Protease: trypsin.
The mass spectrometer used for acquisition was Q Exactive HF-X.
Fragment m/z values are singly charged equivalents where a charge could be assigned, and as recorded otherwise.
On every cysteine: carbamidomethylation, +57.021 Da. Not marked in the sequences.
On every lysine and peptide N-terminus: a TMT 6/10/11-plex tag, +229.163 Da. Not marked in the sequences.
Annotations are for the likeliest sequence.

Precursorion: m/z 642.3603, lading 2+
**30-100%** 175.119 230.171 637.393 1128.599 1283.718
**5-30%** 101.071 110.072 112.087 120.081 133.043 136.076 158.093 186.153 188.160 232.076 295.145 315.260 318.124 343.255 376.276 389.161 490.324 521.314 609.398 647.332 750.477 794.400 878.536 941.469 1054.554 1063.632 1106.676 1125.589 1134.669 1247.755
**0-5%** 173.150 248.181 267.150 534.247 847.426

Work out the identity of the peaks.
y1 +R at 175.119, y4 +QAC at 534.247, y5 +I at 647.332, y6 +F at 794.400, y7 +F at 941.469, b1 +L at 343.255, b2 +F at 490.324, b3 +F at 637.393, b4 +I at 750.477, b5 +Q at 878.536, y1-NH3 at 158.093, y2-NH3 at 318.124, y3-NH3 at 389.161, a1 at 315.260, a3 at 609.398, prec at 1283.718, internal AC at 232.076, internal FF-CO at 267.150, internal FF at 295.145, imm Q at 101.071, imm R-NH3 at 112.087, imm F at 120.081, imm C(cam) at 133.043, whole tag at 230.171

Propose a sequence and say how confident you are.
LFFIQACR
Match confidence: very high, 99%
Close rivals: none

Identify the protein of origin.
Caspase-7 (CASP7, P55210), residues 180 to 187.